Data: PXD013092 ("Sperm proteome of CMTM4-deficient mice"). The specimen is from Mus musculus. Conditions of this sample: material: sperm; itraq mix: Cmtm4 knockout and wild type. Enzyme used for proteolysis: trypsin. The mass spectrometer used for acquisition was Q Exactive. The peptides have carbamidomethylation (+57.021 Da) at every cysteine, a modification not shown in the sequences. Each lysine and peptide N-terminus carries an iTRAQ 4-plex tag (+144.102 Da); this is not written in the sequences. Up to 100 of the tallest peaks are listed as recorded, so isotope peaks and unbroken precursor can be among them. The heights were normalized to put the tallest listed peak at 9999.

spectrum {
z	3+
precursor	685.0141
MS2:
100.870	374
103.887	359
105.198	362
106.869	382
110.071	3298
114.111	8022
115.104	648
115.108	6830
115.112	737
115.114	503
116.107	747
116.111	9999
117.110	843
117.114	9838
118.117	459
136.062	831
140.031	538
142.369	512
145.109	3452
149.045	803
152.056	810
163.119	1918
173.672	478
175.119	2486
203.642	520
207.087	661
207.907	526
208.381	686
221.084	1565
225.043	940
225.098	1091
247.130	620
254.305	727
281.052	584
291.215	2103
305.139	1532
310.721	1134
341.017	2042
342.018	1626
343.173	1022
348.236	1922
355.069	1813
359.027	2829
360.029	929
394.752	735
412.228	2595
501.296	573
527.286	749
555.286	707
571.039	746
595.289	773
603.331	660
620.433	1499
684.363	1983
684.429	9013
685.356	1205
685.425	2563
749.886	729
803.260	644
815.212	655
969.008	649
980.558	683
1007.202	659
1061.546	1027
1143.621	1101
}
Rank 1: CLHHSMYTSGDKGK
How sure: 0.99
Molecular formula: C79[13C]9H141N24[15N]3O25S2
Calculated mass: 2052.0246 Da
Precursor error: -2.0 ppm
Bonds covered: 7 of 13
Protein: A-kinase anchor protein 4 (Akap4, Q60662)
Position in protein: 246-259
Measured neutral mass: 2052.020 Da
Residues the ladder does not order: L2-H3, H4-M6, T8-D11
Explained peaks: 110.07: immonium H | 114.11: reporter | 115.10: reporter | 115.11: reporter | 115.11: reporter | 115.11: reporter | 116.11: reporter | 116.11: reporter | 117.11: reporter | 117.11: reporter | 118.12: reporter isotope | 145.11: tag ion | 291.22: y1+ | 305.14: b1+ | 310.72: y3++ | 348.24: y2+ | 527.29: a3+ | 555.29: b3+ | 620.43: y3+ | 749.89: y11++ | 980.56: y7+ | 1143.62: y8+